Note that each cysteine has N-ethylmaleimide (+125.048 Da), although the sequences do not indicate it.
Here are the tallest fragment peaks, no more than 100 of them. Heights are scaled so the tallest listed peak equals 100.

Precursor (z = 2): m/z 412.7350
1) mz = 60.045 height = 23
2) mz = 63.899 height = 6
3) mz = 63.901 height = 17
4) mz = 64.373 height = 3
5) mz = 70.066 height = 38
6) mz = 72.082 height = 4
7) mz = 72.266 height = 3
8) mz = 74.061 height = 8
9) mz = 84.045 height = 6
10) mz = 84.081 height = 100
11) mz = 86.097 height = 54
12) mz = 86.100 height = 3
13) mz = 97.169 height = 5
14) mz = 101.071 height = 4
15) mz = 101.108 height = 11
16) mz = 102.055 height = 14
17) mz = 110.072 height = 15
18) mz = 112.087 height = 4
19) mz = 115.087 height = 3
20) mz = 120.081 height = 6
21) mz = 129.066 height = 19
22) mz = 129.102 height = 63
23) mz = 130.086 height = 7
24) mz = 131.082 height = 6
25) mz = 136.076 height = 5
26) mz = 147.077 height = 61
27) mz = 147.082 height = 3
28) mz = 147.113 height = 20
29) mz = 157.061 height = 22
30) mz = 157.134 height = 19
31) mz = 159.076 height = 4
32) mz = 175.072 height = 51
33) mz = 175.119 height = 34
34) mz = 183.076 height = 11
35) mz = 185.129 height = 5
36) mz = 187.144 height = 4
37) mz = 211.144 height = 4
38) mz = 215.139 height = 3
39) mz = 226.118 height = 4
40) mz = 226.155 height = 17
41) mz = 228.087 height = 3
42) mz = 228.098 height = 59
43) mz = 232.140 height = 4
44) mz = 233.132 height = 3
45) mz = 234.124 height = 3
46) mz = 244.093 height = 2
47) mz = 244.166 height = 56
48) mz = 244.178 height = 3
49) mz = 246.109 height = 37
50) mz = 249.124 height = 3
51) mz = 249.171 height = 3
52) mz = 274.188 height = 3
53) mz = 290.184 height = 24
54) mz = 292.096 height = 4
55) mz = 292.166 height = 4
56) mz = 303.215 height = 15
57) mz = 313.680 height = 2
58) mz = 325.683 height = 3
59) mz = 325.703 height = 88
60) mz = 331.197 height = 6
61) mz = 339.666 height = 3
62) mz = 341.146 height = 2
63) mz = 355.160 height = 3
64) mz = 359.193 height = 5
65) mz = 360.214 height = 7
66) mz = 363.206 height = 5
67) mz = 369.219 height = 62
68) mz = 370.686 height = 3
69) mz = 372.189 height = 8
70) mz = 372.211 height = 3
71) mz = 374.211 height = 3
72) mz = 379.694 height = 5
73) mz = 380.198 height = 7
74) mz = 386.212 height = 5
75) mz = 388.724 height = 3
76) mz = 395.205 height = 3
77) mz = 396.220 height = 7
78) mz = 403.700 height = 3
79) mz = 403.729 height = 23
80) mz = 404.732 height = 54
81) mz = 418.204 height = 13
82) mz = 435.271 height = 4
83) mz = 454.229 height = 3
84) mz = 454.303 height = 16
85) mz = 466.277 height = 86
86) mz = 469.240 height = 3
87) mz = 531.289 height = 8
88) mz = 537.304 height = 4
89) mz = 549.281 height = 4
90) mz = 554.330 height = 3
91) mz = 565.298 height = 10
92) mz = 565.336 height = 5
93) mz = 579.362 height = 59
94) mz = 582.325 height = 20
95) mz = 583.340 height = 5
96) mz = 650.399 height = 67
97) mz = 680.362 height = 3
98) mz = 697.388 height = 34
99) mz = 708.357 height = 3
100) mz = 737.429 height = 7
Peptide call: SSAIYKR
Confidence in the match: 0.99
Mods: none | Theoretical neutral mass: 823.4552 Da | Precursor error: +0.3 ppm | Cleavages seen: 6 of 6 | Measured neutral mass: 823.455 Da | Order not shown by the fragments: none
Peak labels: 60.045 -> a(1); 84.081 -> immonium K-NH3; 86.097 -> immonium L/I; 101.108 -> immonium K; 112.087 -> immonium R-NH3; 131.082 -> internal-SA-CO; 136.076 -> immonium Y; 147.077 -> a(2); 157.061 -> b(2)-H2O; 157.134 -> internal-AI-CO; 159.076 -> internal-SA; 175.072 -> b(2); 175.119 -> y(1); 185.129 -> internal-AI; 228.098 -> b(3)-H2O; 246.109 -> b(3); 290.184 -> y(4)²⁺; 292.166 -> internal-YK; 303.215 -> y(2); 325.683 -> b(6)²⁺; 325.703 -> y(5)²⁺; 331.197 -> a(4); 359.193 -> b(4); 360.214 -> y(6)-H2O²⁺; 369.219 -> y(6)²⁺; 403.729 -> p-H2O²⁺; 466.277 -> y(3); 579.362 -> y(4); 650.399 -> y(5); 737.429 -> y(6)

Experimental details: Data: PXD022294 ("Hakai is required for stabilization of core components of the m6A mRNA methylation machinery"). Biological source: Drosophila melanogaster. Protein digestion was performed with trypsin. Fragmentation: HCD; instrument: Q Exactive Plus.